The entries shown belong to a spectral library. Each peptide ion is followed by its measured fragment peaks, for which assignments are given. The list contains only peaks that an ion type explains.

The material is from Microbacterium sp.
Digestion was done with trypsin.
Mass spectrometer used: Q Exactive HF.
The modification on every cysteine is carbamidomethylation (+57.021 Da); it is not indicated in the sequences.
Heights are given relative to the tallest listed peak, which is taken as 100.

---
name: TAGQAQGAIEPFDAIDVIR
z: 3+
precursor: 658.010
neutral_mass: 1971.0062
mzs: [1045.560,175.118,801.450,217.134,502.298,360.155,948.513,615.380,686.420,173.092,387.270,145.097,257.124,685.326,245.128,243.134,186.087,155.082,429.212,288.204]
intensities: [100,80,77,56,53,47,44,42,36,35,34,20,15,14,14,14,13,13,12,10]
assignment: ["y9","y1","y7","internal PF-CO","y4","internal PFD","y8","y5","y6","b2","y3","a2","internal AGQ","b8","internal PF","internal IE","internal GQ","b2-H2O","b5","y2"]
Est. probability: 99%

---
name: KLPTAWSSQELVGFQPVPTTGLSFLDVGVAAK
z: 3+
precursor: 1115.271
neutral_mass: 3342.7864
mzs: [1475.814,1671.932,1340.719,1006.558,1241.650,1128.575,1544.811,1176.666,544.345,1277.712,325.187,333.156,445.276,659.372,1397.753,276.135,772.455,919.521,289.187,1869.005,697.402,470.262,738.406,456.223,1119.628,242.186,1457.781,1378.750,1782.952,357.177,270.144,999.527,1574.866,432.225,1312.720,557.292,511.321,252.133,784.429]
intensities: [100,41,26,21,21,18,15,14,14,13,12,11,11,11,11,11,10,10,10,10,8,6,6,6,5,5,5,5,5,5,5,5,4,4,4,4,4,3,2]
assignment: ["y15","y17","b12","y10","b11","b10","b14","y12","y6","y13","internal QPV","internal GFQ","y5","y7","b13","internal FQ","y8","y9","y3","b17","b6","internal QELV","y15++","internal PTAW","y11","b2","y15-H2O","y14","y18-NH3","internal PTTG","internal PTA","b9","y16","internal VGFQ","a12","internal PTTGLS","b5","internal PTA-H2O","b7"]
Est. probability: 99%

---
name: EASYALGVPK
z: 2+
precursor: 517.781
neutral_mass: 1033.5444
mzs: [244.165,136.076,86.097,129.102,157.134,173.093,584.379,72.081,143.118,185.129,223.108,84.045,226.156,171.113,147.112,504.212,400.259,183.077,84.081,102.055,242.149,251.102,343.234]
intensities: [100,90,85,46,41,33,33,33,30,25,14,13,12,12,10,10,10,9,9,9,8,8,7]
assignment: ["y2","Imm-Y","Imm-L/I","y1-H2O","internal AL-CO","a2","y6","Imm-V","internal LG-CO","internal AL","internal SY-CO","Imm-E-H2O","y2-H2O","internal LG","y1","b5-H2O","y4","b2-H2O","Imm-K-NH3","a1","internal ALG","internal SY","y3"]
Est. probability: 99%